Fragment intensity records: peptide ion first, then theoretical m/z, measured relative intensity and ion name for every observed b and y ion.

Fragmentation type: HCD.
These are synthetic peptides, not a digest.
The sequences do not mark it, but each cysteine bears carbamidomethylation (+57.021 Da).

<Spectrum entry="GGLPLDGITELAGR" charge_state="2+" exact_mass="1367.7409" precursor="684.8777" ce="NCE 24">
<productMz>228.13 232.14 303.18 325.19 416.26 438.27 545.30 553.30 571.31 627.86 646.35 723.40 759.44 816.46 931.48 1044.57 1141.62</productMz>
<relInt>3 2 2 2 2 2 2 2 100 4 8 2 2 7 7 2 8</relInt>
<ion>"b3" "y2" "y3" "b4" "y4" "b5" "y5" "b6" "y11²⁺" "y12²⁺" "y6" "b8" "y7" "y8" "y9" "y10" "y11"</ion>
</Spectrum>

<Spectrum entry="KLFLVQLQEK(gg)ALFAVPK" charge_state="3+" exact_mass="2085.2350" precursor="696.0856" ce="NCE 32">
<productMz>147.11 242.19 244.17 301.21 343.23 365.24 389.25 414.27 494.30 502.34 561.34 601.41 671.40 674.42 679.40 729.47 743.42 745.46 792.96 842.55 849.50 923.04 970.61 987.60 1099.65 1116.64 1244.70 1357.78</productMz>
<relInt>16 4 100 2 8 3 4 5 4 10 13 21 3 15 5 17 4 23 6 14 3 6 9 11 10 17 9 5</relInt>
<ion>"y1" "b2" "y2" "b5²⁺" "y3" "b6²⁺" "b3" "y4" "y8²⁺" "b4" "y5" "b5" "b10²⁺" "y6" "y11²⁺" "b6" "y12²⁺" "y7" "y13²⁺" "b7" "y14²⁺" "y15²⁺" "b8" "y8" "b9" "y9" "y10" "y11"</ion>
</Spectrum>

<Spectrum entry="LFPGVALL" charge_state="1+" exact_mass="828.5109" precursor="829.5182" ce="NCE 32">
<productMz>245.19 261.16 316.22 415.23 415.29 514.30 569.37 585.34 698.42 716.43</productMz>
<relInt>4 8 2 5 1 8 100 15 5 4</relInt>
<ion>"y2" "b2" "y3" "b4" "y4" "b5" "y6" "b6" "b7" "y7"</ion>
</Spectrum>

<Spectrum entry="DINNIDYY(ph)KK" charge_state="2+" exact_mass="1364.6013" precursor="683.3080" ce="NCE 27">
<productMz>147.11 229.12 275.21 343.16 457.20 512.23 518.24 569.25 570.29 625.79 681.30 685.32 796.33 848.38 909.41 1023.45 1091.41 1137.50</productMz>
<relInt>6 28 5 19 38 8 14 100 20 25 31 5 83 2 29 25 1 27</relInt>
<ion>"y1" "b2" "y2" "b3" "b4" "y7²⁺" "y3" "y8²⁺" "b5" "y9²⁺" "y4" "b6" "y5" "b7" "y6" "y7" "b8" "y8"</ion>
</Spectrum>

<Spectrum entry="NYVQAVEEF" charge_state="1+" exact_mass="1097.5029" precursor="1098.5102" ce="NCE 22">
<productMz>278.11 377.18 505.24 523.24 576.28 594.28 675.35 722.34 804.39 821.40 933.43</productMz>
<relInt>12 25 19 5 86 10 100 29 53 9 60</relInt>
<ion>"b2" "b3" "b4" "y4" "b5" "y5" "b6" "y6" "b7" "y7" "b8"</ion>
</Spectrum>

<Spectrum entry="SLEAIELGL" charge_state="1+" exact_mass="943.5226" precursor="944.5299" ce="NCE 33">
<productMz>132.10 189.12 201.12 302.21 330.17 401.20 431.25 514.29 643.33 756.41 813.44</productMz>
<relInt>2 9 37 7 57 100 3 29 28 2 2</relInt>
<ion>"y1" "y2" "b2" "y3" "b3" "b4" "y4" "b5" "b6" "b7" "b8"</ion>
</Spectrum>

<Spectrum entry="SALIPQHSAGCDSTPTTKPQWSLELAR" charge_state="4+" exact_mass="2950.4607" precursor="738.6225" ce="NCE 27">
<productMz>159.08 272.16 359.24 385.24 509.62 543.30 550.30 614.35 664.87 688.40 715.39 763.92 781.38 814.44 824.06 856.42 857.96 874.48 894.11 915.47 931.80 1024.00 1059.52 1099.59 1103.03 1171.56</productMz>
<relInt>12 81 1 16 15 3 4 3 3 3 3 59 11 7 1 100 7 1 14 4 4 3 1 14 4 4</relInt>
<ion>"b2" "b3" "y3" "b4" "y13³⁺" "y14³⁺" "y9²⁺" "y10²⁺" "y11²⁺" "y6" "y12²⁺" "y13²⁺" "y21³⁺" "y14²⁺" "y22³⁺" "y23³⁺" "y15²⁺" "y7" "y24³⁺" "y16²⁺" "y25³⁺" "y18²⁺" "y19²⁺" "y9" "y20²⁺" "y21²⁺"</ion>
</Spectrum>